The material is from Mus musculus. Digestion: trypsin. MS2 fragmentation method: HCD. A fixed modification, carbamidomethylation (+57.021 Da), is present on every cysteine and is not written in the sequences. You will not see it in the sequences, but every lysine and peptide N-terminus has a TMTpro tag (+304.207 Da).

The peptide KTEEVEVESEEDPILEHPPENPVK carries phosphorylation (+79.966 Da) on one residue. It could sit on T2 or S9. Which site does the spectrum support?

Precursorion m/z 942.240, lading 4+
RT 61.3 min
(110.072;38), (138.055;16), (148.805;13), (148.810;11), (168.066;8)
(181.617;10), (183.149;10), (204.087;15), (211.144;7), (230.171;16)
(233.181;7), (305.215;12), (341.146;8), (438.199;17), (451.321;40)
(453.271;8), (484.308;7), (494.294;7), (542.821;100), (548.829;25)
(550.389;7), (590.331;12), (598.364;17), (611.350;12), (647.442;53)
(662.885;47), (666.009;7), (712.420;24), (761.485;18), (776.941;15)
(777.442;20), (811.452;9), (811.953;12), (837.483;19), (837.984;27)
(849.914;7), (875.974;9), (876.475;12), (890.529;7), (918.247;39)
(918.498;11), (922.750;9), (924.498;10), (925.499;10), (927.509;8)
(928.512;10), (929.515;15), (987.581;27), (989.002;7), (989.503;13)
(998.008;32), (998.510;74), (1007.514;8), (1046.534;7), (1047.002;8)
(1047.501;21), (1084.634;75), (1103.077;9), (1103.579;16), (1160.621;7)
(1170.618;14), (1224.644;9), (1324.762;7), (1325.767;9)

S9 bears the modification, and the peptide is KTEEVEVES[Phospho]EEDPILEHPPENPVK. Placement on S9 fits b4^2+ at 548.829, b6^2+ at 662.885 and b7^2+ at 712.420; placement on T2 does not.

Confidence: confident
Peak identities: 110.072: imm(H), 183.149: int. PI-CO, 211.144: int. PI, 305.215: intact tag, 341.146: int. PEN, 438.199: int. PPEN, 451.321: y1, 453.271: int. PILE, 484.308: b3^2+, 494.294: y6^2+, 542.821: y7^2+, 548.829: b4^2+, 550.389: y2, 590.331: int. PILEH, 598.364: b5^2+, 611.350: y8^2+, 647.442: y3, 662.885: b6^2+, 712.420: b7^2+, 761.485: y4, 776.941: b8^2+, 777.442: b8^2+ 13C, 811.452: b9-H3PO4^2+, 811.953: b9-H3PO4^2+ 13C, 837.483: y12^2+, 837.984: y12^2+ 13C, 875.974: b10-H3PO4^2+, 876.475: b10-H3PO4^2+ 13C, 890.529: y5, 987.581: y6, 998.008: b12-H3PO4^2+, 998.510: b12-H3PO4^2+ 13C, 1046.534: b13-H3PO4^2+, 1047.002: b12^2+, 1084.634: y7, 1103.077: b14-H3PO4^2+, 1103.579: b14-H3PO4^2+ 13C, 1324.762: b6, 1325.767: b6 13C